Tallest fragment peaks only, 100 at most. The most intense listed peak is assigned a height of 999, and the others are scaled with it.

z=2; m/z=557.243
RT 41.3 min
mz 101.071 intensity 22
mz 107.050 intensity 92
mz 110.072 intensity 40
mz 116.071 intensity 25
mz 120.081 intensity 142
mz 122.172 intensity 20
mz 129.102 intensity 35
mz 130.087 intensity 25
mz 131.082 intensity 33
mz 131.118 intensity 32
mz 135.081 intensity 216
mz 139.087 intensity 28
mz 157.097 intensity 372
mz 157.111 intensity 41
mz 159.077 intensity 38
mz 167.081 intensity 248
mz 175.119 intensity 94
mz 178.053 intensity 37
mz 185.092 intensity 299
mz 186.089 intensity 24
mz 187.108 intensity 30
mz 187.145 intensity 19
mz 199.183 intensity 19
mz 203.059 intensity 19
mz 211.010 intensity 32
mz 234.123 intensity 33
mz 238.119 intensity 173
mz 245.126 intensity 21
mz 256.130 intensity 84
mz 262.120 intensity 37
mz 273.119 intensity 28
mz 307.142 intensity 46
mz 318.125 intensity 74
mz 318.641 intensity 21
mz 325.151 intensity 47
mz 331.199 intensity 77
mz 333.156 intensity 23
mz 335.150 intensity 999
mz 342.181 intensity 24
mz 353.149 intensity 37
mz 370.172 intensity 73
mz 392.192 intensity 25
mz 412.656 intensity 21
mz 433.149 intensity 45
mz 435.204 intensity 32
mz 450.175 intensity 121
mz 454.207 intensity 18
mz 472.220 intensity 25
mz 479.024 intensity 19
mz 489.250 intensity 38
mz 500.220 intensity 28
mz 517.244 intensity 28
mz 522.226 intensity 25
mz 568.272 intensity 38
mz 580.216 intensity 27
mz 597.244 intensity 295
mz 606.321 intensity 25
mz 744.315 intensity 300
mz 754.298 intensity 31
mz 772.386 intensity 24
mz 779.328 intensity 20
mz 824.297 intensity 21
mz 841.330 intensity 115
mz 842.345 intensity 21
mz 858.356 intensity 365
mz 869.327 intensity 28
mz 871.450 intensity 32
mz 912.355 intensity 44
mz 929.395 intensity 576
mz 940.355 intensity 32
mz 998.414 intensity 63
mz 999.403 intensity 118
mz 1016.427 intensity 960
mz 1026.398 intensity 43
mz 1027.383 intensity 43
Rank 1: PSANFFDC[Carbamidomethyl]R - 0.99
Modified residues: carbamidomethylation on C8
Formula: C48H68N14O15S
Calculated mass: 1112.4709 Da
Intensity explained: 79%
Bond coverage: 8 of 8
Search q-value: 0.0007
Order not shown by the fragments: none
Peaks accounted for: 120.081 -> imm(F) | 131.082 -> internal-SA-CO | 157.097 -> a2 | 159.077 -> internal-SA | 167.081 -> b2-H2O | 175.119 -> y1 | 185.092 -> b2 | 186.089 -> internal-AN | 234.123 -> internal-NF-CO | 238.119 -> b3-H2O | 256.130 -> b3 | 262.120 -> internal-NF | 273.119 -> internal-SAN | 318.125 -> y2-NH3 | 333.156 -> internal-ANF | 335.150 -> y2 | 353.149 -> b4-NH3 | 370.172 -> b4 | 433.149 -> y3-NH3 | 450.175 -> y3 | 489.250 -> a5 | 500.220 -> b5-NH3 | 517.244 -> b5 | 580.216 -> y4-NH3 | 597.244 -> y4 | 744.315 -> y5 | 841.330 -> y6-NH3 | 858.356 -> y6 | 929.395 -> y7 | 998.414 -> y8-H2O | 999.403 -> y8-NH3 | 1016.427 -> y8

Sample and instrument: The protease used was trypsin. MS instrument: Q Exactive | fragmentation: HCD.